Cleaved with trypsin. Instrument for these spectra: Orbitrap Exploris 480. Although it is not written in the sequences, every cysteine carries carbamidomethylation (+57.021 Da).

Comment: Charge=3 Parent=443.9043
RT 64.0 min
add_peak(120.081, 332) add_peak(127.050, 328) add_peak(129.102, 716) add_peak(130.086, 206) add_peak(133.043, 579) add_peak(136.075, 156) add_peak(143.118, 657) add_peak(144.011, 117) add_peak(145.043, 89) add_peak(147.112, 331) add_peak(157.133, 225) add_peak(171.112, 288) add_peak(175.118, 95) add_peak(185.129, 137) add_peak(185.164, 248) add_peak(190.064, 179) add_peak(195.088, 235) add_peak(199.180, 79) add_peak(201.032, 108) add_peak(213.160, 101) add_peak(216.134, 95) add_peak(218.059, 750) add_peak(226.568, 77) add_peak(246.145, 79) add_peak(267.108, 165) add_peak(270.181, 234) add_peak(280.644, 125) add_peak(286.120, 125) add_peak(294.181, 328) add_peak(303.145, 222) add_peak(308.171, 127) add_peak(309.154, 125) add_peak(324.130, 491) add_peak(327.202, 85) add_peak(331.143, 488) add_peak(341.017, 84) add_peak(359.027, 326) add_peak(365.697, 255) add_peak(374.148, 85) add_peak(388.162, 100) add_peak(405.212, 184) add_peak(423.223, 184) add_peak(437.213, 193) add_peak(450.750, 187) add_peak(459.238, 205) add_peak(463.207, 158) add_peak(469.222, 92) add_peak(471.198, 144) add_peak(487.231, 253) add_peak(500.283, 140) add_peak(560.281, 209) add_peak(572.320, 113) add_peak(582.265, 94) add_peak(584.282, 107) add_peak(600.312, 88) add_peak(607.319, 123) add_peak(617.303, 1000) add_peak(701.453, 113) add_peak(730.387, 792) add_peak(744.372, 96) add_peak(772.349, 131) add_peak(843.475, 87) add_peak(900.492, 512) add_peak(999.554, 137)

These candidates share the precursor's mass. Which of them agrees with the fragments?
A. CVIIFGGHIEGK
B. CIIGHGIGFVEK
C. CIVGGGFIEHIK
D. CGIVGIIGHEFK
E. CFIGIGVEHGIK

D

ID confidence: confident
Peak assignments:
m/z 147.11: y1
m/z 294.18: y2
m/z 423.22: y3
m/z 560.28: y4
m/z 280.64: y4 2+
m/z 617.30: y5
m/z 309.15: y5 2+
m/z 730.39: y6
m/z 365.70: y6 2+
m/z 843.48: y7
m/z 900.49: y8
m/z 450.75: y8 2+
m/z 999.55: y9
m/z 500.28: y9 2+
m/z 218.06: b2
m/z 331.14: b3
m/z 487.23: b5
m/z 600.31: b6
m/z 129.10: y1-H2O
m/z 130.09: y1-NH3
m/z 405.21: y3-H2O
m/z 469.22: b5-H2O
m/z 133.04: a1
m/z 190.06: a2
m/z 303.15: a3
m/z 459.24: a5
m/z 572.32: a6
m/z 143.12: int(GI-CO)
m/z 171.11: int(GI)
m/z 185.16: int(IV-CO)
m/z 195.09: int(GH)
m/z 213.16: int(IV)
m/z 267.11: int(HE)
m/z 270.18: int(GIV)
m/z 308.17: int(IGH)
m/z 324.13: int(GHE)
m/z 327.20: int(GIVG)
m/z 437.21: int(IGHE)
m/z 471.20: int(GHEF)
m/z 120.08: imm(F)